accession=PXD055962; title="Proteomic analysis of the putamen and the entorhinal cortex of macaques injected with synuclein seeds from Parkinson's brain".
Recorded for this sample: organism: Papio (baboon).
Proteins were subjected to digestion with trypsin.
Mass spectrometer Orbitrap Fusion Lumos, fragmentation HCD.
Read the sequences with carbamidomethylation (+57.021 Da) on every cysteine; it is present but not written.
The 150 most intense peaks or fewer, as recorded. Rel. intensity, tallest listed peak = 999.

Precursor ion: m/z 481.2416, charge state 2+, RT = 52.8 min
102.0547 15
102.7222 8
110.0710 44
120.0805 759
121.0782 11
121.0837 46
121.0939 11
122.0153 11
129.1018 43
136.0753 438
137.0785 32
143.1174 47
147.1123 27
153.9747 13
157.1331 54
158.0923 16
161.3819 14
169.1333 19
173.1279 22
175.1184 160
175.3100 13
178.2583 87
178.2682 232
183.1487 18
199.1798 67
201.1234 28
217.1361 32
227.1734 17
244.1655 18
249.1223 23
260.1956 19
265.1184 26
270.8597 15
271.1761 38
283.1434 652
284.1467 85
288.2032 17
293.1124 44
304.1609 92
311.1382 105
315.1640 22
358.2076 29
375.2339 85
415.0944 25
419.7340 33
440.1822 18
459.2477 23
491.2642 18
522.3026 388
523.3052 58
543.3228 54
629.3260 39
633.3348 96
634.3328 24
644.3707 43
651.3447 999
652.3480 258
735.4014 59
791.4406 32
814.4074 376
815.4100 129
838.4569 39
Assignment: FYEFSIR, probability 99%
Elemental formula: C47H64N10O12
Calculated monoisotopic mass: 960.4705 Da
Precursor error: -1.9 ppm
Intensity explained: 79%
From protein: CYFIP related Rac1 interactor A (CYRIA, A0A8I5N6G4)
Order not shown by the fragments: none
Explained peaks:
mz,ion
102.0547,imm. E
120.0805,imm. F
121.0837,imm. F M+1
136.0753,imm. Y
137.0785,imm. Y M+1
158.0923,y1-NH3
173.1279,SI-CO internal
175.1184,y1
201.1234,SI internal
265.1184,YE-CO internal
271.1761,y2-NH3
283.1434,a2
284.1467,a2 M+1
288.2032,y2
293.1124,YE internal
311.1382,b2
358.2076,y3-NH3
375.2339,y3
440.1822,b3
522.3026,y4
523.3052,y4 M+1
633.3348,y5-H2O
634.3328,y5-H2O M+1
651.3447,y5
652.3480,y5 M+1
814.4074,y6
815.4100,y6 M+1